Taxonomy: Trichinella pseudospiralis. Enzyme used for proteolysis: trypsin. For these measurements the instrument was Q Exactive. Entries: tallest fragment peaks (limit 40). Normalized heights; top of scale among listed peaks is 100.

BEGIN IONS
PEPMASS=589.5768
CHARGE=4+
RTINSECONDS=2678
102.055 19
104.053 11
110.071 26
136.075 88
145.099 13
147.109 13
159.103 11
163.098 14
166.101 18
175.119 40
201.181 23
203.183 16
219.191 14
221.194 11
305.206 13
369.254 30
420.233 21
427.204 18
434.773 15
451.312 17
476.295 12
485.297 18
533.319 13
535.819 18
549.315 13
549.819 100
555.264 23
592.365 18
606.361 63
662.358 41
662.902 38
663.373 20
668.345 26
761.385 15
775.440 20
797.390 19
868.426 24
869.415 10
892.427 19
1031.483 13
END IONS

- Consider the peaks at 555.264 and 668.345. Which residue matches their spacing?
  That is a gap of 113.081, so it matches leucine or isoleucine (L/I) (residue mass 113.084).

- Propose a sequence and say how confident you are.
  - (itraq8)-K(itraq8)MTELLYAELQHDR	0.99

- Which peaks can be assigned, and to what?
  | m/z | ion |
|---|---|
| 102.06 | imm(E) |
| 104.05 | imm(M) |
| 110.07 | imm(H) |
| 136.08 | imm(Y) |
| 175.12 | y1 |
| 369.25 | b1^2+ |
| 427.20 | y3 |
| 434.77 | b2^2+ |
| 476.30 | b3-18^2+ |
| 485.30 | b3^2+ |
| 549.82 | b4^2+ |
| 555.26 | y4 |
| 606.36 | b5^2+ |
| 662.90 | b6^2+ |
| 668.35 | y5 |
| 797.39 | y6 |
| 868.43 | y7 |
| 1031.48 | y8 |

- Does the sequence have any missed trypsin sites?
  1 in total, after K1.